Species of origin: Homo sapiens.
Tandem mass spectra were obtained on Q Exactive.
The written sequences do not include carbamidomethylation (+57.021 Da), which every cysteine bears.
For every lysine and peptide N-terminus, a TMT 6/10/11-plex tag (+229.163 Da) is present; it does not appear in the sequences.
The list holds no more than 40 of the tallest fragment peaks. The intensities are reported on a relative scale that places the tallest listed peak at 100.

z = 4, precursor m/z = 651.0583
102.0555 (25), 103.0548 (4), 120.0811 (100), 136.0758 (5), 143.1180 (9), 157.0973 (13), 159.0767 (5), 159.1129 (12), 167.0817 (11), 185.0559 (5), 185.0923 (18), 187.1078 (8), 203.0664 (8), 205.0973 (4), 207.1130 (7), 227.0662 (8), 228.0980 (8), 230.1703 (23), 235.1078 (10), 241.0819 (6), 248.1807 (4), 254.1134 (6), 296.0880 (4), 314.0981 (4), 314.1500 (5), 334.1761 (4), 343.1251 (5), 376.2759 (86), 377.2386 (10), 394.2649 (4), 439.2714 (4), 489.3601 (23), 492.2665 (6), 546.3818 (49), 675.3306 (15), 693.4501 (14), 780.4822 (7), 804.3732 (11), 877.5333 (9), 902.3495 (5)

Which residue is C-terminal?
Residue: lysine (K).

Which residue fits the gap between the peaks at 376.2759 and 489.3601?
Between the peaks lies a gap of 113.0842, matching leucine or isoleucine (L/I), for which the residue mass is 113.0841.

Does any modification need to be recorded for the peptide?
Yes. Modification entry: phosphorylation on S3.

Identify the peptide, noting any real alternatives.
FDS(ph)NEEDSASVFSPSFGLK
Certainty: probable

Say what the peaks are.
imm. E 102.0555; imm. F 120.0811; int(SP-CO) 157.0973; int(SA) 159.0767; int(SV-CO) 159.1129; int(SP-H2O) 167.0817; int(DS-H2O) 185.0559; int(SP) 185.0923; int(SV) 187.1078; int(DS) 203.0664; int(FG) 205.0973; int(FS-CO) 207.1130; cleaved tag 230.1703; int(FS) 235.1078; int(SVF) 334.1761; y1 376.2759; b1 377.2386; y6++ 439.2714; y2 489.3601; b2 492.2665; y3 546.3818; b4-H3PO4 675.3306; y4 693.4501; y5 780.4822; b5-H3PO4 804.3732; y6 877.5333; b5 902.3495

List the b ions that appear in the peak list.
b1, b2 and b5.

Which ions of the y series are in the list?
y1, y2, y3, y4, y5 and y6.